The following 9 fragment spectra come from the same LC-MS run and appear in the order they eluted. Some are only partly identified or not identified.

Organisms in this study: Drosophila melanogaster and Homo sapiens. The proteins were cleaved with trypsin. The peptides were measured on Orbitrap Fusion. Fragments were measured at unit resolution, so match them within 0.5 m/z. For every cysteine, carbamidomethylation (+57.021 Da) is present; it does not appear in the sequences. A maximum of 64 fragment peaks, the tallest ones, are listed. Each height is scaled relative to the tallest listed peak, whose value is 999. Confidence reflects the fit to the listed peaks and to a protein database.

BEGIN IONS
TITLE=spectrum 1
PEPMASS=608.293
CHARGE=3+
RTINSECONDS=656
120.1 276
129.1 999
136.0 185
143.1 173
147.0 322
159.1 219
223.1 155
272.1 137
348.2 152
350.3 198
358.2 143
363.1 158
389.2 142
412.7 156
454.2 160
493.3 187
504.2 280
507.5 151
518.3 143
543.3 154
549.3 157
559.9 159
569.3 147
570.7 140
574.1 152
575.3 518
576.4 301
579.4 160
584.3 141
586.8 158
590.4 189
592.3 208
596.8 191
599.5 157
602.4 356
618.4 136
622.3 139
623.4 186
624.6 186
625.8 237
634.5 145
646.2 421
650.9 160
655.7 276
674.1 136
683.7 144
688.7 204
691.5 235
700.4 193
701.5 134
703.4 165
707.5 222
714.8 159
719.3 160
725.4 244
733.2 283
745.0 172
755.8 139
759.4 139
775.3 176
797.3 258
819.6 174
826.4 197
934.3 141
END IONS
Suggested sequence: AVKEFEANGGSSAAN(deam)GGGAK
Conf.: 98%
Modified residues: deamidation on N15 | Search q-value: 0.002
Peak identities: 120.1 is immonium F | 129.1 is y1-H2O | 143.1 is a2 | 147.0 is y1 | 389.2 is y5 | 493.3 is b10-H2O^2 | 504.2 is y6 | 575.3 is b5 or y7 | 602.4 is p-H2O^3 | 624.6 is y15^2 or b13^2 | 646.2 is y8 | 733.2 is y9 | 775.3 is b7 or b17^2 | 934.3 is y12

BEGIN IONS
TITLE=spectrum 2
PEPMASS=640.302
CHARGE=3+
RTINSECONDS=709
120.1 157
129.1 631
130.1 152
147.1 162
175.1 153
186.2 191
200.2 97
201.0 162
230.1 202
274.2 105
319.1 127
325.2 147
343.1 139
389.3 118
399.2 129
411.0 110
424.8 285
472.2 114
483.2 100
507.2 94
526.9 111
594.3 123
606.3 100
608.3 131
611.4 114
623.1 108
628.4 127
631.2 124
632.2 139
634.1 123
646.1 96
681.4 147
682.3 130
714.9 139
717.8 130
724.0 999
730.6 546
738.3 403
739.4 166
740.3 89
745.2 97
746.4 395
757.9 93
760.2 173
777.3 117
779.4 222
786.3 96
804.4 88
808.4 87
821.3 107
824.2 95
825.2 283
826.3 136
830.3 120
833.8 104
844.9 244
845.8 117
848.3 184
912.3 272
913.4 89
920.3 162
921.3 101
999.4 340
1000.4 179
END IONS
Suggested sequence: FGNTSAAQAASSSGSSSTTAK with an M+1 precursor
Conf.: 90%
Modified residues: none | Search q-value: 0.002
Peak identities: 120.1 is immonium F | 129.1 is y1-H2O | 147.1 is y1 | 201.0 is y2-NH3 | 319.1 is b3 or y3 | 507.2 is y5 | 594.3 is y6 | 631.2 is b7-H2O | 632.2 is b7-NH3 | 634.1 is p-H2O^3 | 681.4 is y7 | 738.3 is y8 | 739.4 is y8 13C | 777.3 is b8 | 825.2 is y9 | 826.3 is y9 13C | 830.3 is b9-H2O | 848.3 is b9 | 912.3 is y10 | 913.4 is y10 13C | 999.4 is y11 | 1000.4 is y11 13C

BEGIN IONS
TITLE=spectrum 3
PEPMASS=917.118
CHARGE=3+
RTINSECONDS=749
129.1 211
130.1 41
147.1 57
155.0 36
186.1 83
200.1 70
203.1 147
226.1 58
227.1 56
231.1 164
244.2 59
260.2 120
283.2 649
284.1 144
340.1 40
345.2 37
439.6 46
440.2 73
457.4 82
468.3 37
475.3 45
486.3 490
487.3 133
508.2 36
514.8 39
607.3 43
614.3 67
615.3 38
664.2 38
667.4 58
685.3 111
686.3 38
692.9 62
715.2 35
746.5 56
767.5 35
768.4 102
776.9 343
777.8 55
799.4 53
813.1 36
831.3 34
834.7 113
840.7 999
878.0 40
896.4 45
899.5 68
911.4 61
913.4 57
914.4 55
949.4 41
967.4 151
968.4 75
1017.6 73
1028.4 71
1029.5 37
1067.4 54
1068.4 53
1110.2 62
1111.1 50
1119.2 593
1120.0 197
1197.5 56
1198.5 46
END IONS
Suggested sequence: TEPGKPGAVDSSAPAGGNQN(deam)NNAKPEIK
Conf.: 65%
Alternatives: TEPGKPGAVDSSAPAGGNQNN(deam)NAKPEIK 25%
Positional isomers that this scan does not fully resolve.
Peak identities, assuming the first: 129.1 is y1-H2O | 147.1 is y1 | 203.1 is a2 | 231.1 is b2 | 260.2 is y2 | 457.4 is y8^2 | 468.3 is y4-H2O | 486.3 is y4 | 487.3 is y4 13C | 514.8 is y9^2 | 614.3 is y5 | 685.3 is y6 | 686.3 is y6 13C | 692.9 is y13^2 | 776.9 is y15^2 | 799.4 is y7 | 834.7 is y26-H2O^3 or y26-NH3^3 | 840.7 is y26^3 | 899.5 is y18^2 | 967.4 is b21-NH3^2 or b21-H2O^2 | 1028.4 is y9 | 1029.5 is y9 13C | 1119.2 is y23^2 | 1197.5 is b13 | 1198.5 is b13 13C

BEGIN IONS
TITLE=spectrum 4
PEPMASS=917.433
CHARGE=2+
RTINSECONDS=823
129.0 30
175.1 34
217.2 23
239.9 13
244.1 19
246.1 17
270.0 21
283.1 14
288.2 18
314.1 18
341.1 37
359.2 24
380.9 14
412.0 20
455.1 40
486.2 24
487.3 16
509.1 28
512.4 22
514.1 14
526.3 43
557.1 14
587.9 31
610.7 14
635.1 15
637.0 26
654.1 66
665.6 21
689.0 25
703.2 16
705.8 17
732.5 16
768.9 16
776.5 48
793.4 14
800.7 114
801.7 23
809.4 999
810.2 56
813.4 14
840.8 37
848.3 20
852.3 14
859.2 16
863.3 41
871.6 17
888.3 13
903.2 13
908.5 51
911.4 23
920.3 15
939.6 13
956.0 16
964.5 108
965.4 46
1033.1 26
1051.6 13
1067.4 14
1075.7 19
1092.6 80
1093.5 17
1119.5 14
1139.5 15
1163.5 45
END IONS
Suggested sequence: SEPN(deam)GANAQTSSTTQALR
Conf.: 95%
Modified residues: deamidation on N4 | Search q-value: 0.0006
Peak identities: 175.1 is y1 | 217.2 is b2 | 341.1 is y3-H2O | 359.2 is y3 | 412.0 is b4-NH3 | 486.2 is b5 | 654.1 is b7-NH3 | 776.5 is y7 | 800.7 is y16-H2O^2 | 809.4 is y16^2 | 863.3 is y8 | 908.5 is p-H2O^2 | 964.5 is y9 | 965.4 is y9 13C | 1092.6 is y10 | 1093.5 is y10 13C | 1163.5 is y11

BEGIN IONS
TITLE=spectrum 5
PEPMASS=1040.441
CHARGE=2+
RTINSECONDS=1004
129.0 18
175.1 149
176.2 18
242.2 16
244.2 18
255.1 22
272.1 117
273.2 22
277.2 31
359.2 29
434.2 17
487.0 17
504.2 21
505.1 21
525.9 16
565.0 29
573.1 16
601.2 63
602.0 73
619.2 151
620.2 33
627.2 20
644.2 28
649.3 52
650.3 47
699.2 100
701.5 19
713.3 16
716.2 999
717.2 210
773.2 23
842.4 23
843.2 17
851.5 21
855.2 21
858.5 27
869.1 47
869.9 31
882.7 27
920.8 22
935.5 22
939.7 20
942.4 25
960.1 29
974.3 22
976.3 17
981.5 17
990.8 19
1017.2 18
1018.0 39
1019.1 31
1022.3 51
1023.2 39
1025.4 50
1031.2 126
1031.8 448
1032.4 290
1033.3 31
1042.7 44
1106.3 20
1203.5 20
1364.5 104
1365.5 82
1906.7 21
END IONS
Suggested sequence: RDSQNN(deam)GSNFGYSSNFER
Conf.: 98%
Modified residues: deamidation on N6
Peak identities: 175.1 is y1 | 244.2 is a2 | 255.1 is b2-NH3 | 272.1 is b2 | 359.2 is b3 | 434.2 is y3-NH3 | 601.2 is b5 | 699.2 is b6-NH3 | 716.2 is b6 | 717.2 is b6 13C | 773.2 is b7 | 842.4 is b8-H2O | 942.4 is y8-NH3 | 974.3 is b9 | 1031.8 is p-H2O^2 | 1203.5 is y10-NH3 | 1364.5 is y12 | 1365.5 is y12 13C | 1906.7 is y17-NH3

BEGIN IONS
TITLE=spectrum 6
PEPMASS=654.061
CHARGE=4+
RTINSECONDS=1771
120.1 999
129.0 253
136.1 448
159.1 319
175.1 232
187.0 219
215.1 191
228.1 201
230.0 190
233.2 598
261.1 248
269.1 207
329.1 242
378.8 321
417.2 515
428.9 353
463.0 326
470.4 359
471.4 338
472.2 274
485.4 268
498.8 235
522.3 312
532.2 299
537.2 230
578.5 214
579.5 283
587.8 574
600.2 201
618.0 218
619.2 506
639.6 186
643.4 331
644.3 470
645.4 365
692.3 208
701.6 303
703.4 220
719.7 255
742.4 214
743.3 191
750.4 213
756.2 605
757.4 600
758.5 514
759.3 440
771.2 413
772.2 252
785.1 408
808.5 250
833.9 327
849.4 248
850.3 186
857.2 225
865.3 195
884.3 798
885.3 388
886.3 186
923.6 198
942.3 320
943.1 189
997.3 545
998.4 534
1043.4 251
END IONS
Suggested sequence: LFEDHELLVDNLMTWHSDAGNR with an M+1 precursor
Conf.: 98%
Modified residues: none | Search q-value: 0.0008
Peak identities: 120.1 is immonium F | 159.1 is immonium W | 175.1 is y1 | 233.2 is a2 | 261.1 is b2 | 329.1 is y3-NH3 | 417.2 is y4 | 522.3 is y9^2 | 532.2 is y5 | 587.8 is y10^2 | 619.2 is y6 | 644.3 is y11^2 | 692.3 is y12-H2O^2 | 701.6 is y12^2 | 703.4 is y18^3 | 719.7 is b12^2 | 756.2 is y7 | 771.2 is b6 | 772.2 is b6 13C | 808.5 is y14^2 | 833.9 is y21^3 | 865.3 is y15^2 | 884.3 is b7 | 885.3 is b7 13C | 942.3 is y8 | 943.1 is y8 13C | 997.3 is b8 or b16^2 | 1043.4 is y9

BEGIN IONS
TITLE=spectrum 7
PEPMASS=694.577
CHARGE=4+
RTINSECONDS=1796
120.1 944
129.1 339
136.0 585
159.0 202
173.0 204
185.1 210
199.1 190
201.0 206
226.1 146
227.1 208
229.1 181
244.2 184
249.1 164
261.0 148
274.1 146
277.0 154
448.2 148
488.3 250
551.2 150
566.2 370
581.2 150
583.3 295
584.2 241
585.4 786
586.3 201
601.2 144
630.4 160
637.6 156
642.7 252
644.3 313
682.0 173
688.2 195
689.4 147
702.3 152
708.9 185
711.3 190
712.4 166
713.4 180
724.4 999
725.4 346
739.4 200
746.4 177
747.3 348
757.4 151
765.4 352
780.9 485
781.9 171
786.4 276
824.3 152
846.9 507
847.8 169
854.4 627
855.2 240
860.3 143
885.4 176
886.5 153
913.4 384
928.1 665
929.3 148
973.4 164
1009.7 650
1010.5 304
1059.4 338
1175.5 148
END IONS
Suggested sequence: IGGDDAEVYFFLYDGSHMRPLSER with an M+1 precursor
Conf.: 90%
Modified residues: none | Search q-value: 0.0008
Peak identities: 120.1 is immonium F | 136.0 is immonium Y | 583.3 is y5-H2O | 585.4 is y10^2 | 601.2 is y5 | 724.4 is y12^2 | 739.4 is y6-H2O or b8-H2O | 757.4 is y6 or b8 | 780.9 is y13^2 | 854.4 is y14^2 | 928.1 is y15^2 | 1009.7 is y16^2 or b18^2 | 1059.4 is y17^2

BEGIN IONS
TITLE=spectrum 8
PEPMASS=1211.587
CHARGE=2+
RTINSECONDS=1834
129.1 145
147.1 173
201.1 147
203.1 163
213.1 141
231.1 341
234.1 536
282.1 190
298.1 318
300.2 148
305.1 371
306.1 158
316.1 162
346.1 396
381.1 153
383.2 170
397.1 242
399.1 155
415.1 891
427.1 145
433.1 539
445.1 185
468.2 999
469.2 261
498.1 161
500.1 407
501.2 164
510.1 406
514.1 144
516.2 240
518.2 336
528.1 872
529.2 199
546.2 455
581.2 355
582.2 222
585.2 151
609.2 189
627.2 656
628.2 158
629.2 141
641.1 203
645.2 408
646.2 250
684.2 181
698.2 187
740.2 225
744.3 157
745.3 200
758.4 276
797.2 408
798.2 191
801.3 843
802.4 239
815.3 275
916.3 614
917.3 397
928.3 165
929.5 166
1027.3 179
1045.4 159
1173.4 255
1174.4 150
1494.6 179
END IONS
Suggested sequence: TEDSIVLGIGTYEQN(deam)GYIYASK
Conf.: 95%
Modified residues: deamidation on N15 | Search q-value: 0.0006
Peak identities: 129.1 is y1-H2O | 147.1 is y1 | 203.1 is a2 | 213.1 is b2-H2O | 231.1 is b2 | 234.1 is y2 | 305.1 is y3 | 346.1 is b3 | 415.1 is b4-H2O | 433.1 is b4 | 468.2 is y4 | 469.2 is y4 13C | 518.2 is a5 | 528.1 is b5-H2O | 529.2 is b5-H2O 13C | 546.2 is b5 | 581.2 is y5 | 627.2 is b6-H2O | 628.2 is b6-H2O 13C | 645.2 is b6 | 740.2 is b7-H2O | 744.3 is y6 | 758.4 is b7 | 801.3 is y7 | 802.4 is y7 13C | 815.3 is b8 | 916.3 is y8 | 917.3 is y8 13C | 1027.3 is y9-NH3 | 1173.4 is y10 | 1174.4 is y10 13C | 1494.6 is y13

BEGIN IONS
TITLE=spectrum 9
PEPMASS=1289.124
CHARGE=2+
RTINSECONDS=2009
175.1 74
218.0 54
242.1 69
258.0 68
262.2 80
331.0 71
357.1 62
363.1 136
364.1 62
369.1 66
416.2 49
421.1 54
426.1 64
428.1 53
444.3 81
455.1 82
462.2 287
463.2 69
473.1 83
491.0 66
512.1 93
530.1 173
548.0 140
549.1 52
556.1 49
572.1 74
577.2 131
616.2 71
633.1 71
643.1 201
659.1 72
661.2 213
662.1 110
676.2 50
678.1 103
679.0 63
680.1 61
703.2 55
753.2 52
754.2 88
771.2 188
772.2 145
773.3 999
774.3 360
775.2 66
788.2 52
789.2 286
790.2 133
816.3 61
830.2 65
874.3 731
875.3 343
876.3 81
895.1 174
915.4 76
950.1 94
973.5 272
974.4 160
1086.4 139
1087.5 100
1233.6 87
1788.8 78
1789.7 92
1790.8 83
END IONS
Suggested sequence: GCGSADLQPCLGQFLVTPVDVTSR
Conf.: 99%
Modified residues: only the fixed ones
Peak identities: 175.1 is y1 | 218.0 is b2 | 258.0 is b3-NH3 | 262.2 is y2 | 363.1 is y3 | 462.2 is y4 | 463.2 is y4 13C | 530.1 is b6-H2O | 548.0 is b6 | 549.1 is b6 13C | 577.2 is y5 | 633.1 is a7 | 643.1 is b7-H2O | 661.2 is b7 | 662.1 is b7 13C | 676.2 is y6 | 771.2 is b8-H2O | 773.3 is y7 | 774.3 is y7 13C | 789.2 is b8 | 790.2 is b8 13C | 874.3 is y8 | 875.3 is y8 13C | 895.1 is y16^2 | 950.1 is y17-H2O^2 | 973.5 is y9 | 974.4 is y9 13C | 1086.4 is y10 | 1087.5 is y10 13C | 1233.6 is y11 | 1788.8 is y16 | 1789.7 is y16 13C